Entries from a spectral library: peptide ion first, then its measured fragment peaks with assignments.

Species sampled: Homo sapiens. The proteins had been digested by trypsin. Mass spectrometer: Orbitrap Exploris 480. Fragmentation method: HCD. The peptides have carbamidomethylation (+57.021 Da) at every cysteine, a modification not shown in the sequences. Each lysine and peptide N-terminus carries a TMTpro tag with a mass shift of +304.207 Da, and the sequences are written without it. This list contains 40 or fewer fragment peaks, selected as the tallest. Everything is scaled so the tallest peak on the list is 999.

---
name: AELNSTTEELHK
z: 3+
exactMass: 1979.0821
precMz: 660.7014
ions:
  110.071: 426  # Imm-H
  136.076: 78
  155.081: 68
  158.092: 88
  175.119: 372
  185.092: 63
  230.170: 303
  231.097: 59
  271.176: 69
  294.693: 245  # y(2)++
  305.214: 254  # tag ion
  376.251: 118  # b(1)+
  376.287: 100
  388.288: 183
  404.283: 232
  418.298: 73
  434.257: 130
  451.320: 535  # y(1)+
  473.283: 185
  493.268: 67
  502.272: 104
  505.294: 286  # b(2)+
  547.340: 103
  588.378: 321  # y(2)+
  618.379: 247  # b(3)+
  632.393: 134
  689.358: 502
  701.462: 85  # y(3)+
  732.422: 205  # b(4)+
  819.454: 103  # b(5)+
  917.468: 114
  920.504: 57  # b(6)+
  1033.549: 62
  1091.584: 86
  1147.602: 85
  1148.604: 138
  1163.623: 278
  1164.628: 397
  1165.627: 999
  1279.637: 83  # b(9)+
ID confidence: confident

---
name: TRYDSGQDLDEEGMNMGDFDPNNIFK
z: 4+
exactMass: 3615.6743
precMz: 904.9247
ions:
  110.071: 69
  120.081: 267  # Imm-F
  136.076: 42  # Imm-Y
  167.081: 56
  184.108: 45  # internal PN-CO
  195.076: 45
  212.103: 220  # internal PN
  230.170: 149
  246.091: 61  # internal MN
  263.103: 57  # internal DF
  298.151: 49
  304.096: 45  # internal MGD
  305.214: 80  # tag ion
  309.119: 75
  326.146: 279  # internal PNN
  327.130: 43  # internal DPN
  377.182: 49
  388.288: 59
  420.730: 44  # b(4)++
  439.230: 82  # internal PNNI
  451.320: 476  # y(1)+
  597.385: 43
  598.388: 999  # y(2)+
  614.300: 288  # b(8)++
  670.842: 62  # b(9)++
  711.472: 125  # y(3)+
  728.355: 350  # b(10)++
  792.407: 62
  792.877: 177  # b(11)++
  806.422: 46
  825.515: 75  # y(4)+
  840.454: 109  # b(4)+
  857.398: 164  # b(12)++
  885.908: 342  # b(13)++
  951.430: 78  # b(14)++
  1008.450: 166  # b(15)++
  1036.611: 78  # y(6)+
  1159.995: 57  # b(18)++
  1227.593: 114  # b(8)+
  1455.702: 71  # b(10)+
ID confidence: confident